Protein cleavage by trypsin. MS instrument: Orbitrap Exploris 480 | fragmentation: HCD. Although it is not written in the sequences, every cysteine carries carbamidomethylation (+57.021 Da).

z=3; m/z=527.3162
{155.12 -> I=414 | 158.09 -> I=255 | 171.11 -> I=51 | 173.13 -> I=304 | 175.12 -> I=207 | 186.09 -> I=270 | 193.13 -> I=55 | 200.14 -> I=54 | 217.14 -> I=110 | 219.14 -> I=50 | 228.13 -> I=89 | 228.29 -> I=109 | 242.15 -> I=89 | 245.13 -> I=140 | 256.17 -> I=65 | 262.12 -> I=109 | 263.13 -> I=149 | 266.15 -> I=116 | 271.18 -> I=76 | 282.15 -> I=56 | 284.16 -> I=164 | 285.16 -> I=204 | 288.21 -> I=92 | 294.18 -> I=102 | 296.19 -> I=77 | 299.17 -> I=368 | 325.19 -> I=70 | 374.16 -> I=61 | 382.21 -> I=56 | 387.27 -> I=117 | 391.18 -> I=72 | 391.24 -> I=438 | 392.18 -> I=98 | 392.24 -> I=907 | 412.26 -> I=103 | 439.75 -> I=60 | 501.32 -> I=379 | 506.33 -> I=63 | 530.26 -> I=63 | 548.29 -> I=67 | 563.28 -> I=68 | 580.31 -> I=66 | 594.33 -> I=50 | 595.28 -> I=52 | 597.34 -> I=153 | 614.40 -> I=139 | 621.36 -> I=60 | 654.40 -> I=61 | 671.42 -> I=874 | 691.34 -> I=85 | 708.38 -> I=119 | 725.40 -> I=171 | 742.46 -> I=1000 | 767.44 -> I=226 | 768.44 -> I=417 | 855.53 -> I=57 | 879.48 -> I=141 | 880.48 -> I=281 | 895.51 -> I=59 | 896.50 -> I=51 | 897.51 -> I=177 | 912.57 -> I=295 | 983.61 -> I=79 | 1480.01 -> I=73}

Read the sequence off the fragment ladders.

Precursor neutral mass is 1578.927 Da (m/z 527.3162, charge state 3+).

y series, C-terminal residue first, counted from water plus a proton (19.018):
y1 175.12: +156.10 = R
y2 288.21: +113.09 = L/I
y3 387.27: +99.06 = V
y4 501.32: +114.05 = N
y5 614.40: +113.08 = L/I
y6 671.42: +57.02 = G
y7 742.46: +71.04 = A
y9 912.57: +170.11 = possibly A + V, or G + L/I
y10 983.61: +71.04 = A
Step from the last y ion to MH+: 596.32 = residues not identified by this step

b series, read from the N-terminus, starting from a proton (1.007):
b2 186.09: +185.08 = possibly A + N, or G + Q
b3 299.17: +113.08 = L/I
b4 412.26: +113.09 = L/I
b6 597.34: +185.08 = possibly A + N, or G + Q
b ion 725.40: +128.06 = possibly Q, or A + G

Given the precursor mass, the b ion at 725.40 and the y ion at 912.57 break bonds that are 57.03 apart: G
Given the precursor mass, the b ion at 725.40 and the y ion at 742.46 break bonds that are 113.08 apart: L/I

Sequence with mass gaps: (185.08 Da)LL(185.08 Da)AGLAGLNVLR. Mass does not tell L from I, so L stands for either.

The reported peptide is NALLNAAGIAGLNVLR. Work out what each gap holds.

185.08 = NA (calculated 185.080)
185.08 = NA (calculated 185.080)
The whole peptide comes to 1578.921 Da, against 1578.927 measured.

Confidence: near certain
Peak assignments: a2 (158.09), int(GI) (171.11), y1 (175.12), b2 (186.09), int(LN-28) (200.14), int(LN) (228.13), int(AGI) (242.15), a3 (271.18), b3-17 (282.15), y2 (288.21), b3 (299.17), y3 (387.27), b4 (412.26), y4 (501.32), b6-17 (580.31), b6 (597.34), y5 (614.40), y6-17 (654.40), y6 (671.42), b8-17 (708.38), b8 (725.40), y7 (742.46), y9 (912.57), y10 (983.61)